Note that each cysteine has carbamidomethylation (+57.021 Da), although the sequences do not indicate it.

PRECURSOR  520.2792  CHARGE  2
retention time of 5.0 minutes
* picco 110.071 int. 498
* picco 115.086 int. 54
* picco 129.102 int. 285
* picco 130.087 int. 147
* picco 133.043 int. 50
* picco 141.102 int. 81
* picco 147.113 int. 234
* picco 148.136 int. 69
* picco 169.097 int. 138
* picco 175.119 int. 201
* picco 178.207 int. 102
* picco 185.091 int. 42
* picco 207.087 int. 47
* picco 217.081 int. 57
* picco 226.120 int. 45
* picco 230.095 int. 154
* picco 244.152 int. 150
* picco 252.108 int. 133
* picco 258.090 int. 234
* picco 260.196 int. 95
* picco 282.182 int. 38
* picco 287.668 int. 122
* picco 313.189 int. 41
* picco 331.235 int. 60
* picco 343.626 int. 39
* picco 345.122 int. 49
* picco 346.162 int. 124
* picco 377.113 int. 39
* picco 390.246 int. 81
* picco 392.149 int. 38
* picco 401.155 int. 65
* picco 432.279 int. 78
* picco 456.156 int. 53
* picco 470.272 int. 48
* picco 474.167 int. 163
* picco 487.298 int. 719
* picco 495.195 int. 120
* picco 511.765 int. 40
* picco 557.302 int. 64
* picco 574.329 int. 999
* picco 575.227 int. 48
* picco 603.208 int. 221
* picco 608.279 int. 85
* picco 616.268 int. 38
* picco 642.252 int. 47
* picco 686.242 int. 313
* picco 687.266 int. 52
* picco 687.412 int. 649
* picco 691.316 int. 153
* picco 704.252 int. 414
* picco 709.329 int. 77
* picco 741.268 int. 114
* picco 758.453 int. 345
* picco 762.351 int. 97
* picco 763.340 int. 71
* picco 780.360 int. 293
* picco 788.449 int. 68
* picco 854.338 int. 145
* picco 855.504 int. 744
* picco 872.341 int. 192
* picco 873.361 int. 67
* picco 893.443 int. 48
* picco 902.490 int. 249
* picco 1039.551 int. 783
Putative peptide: HNNEITALK
Match confidence: 0.99
Modified residues: none | Calculated monoisotopic mass: 1038.5458 Da | Error: -1.9 ppm | Intensity explained: 34% | Bond coverage: 7 of 8 | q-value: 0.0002 | Order not fixed by the main ion series: N3-E4
Assigned peaks: {"precursor": 1039.55, "imm. H": 110.07, "b7": 780.36, "y1-H2O": 129.10, "y8": 902.49, "y1": 147.11, "b6-H2O": 691.32, "y1-NH3": 130.09, "b2": 252.11, "b6-H2O++": 346.16, "b4": 495.20, "b7-H2O": 762.35, "y2": 260.20, "b5": 608.28, "y4": 432.28, "b6": 709.33, "b7-NH3": 763.34, "y7": 788.45, "y3": 331.24, "b8": 893.44, "precursor-NH3++": 511.77}

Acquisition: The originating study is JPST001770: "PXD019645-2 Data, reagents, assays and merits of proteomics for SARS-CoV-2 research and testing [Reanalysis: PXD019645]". Digestion: trypsin. Instrument | Orbitrap Fusion Lumos.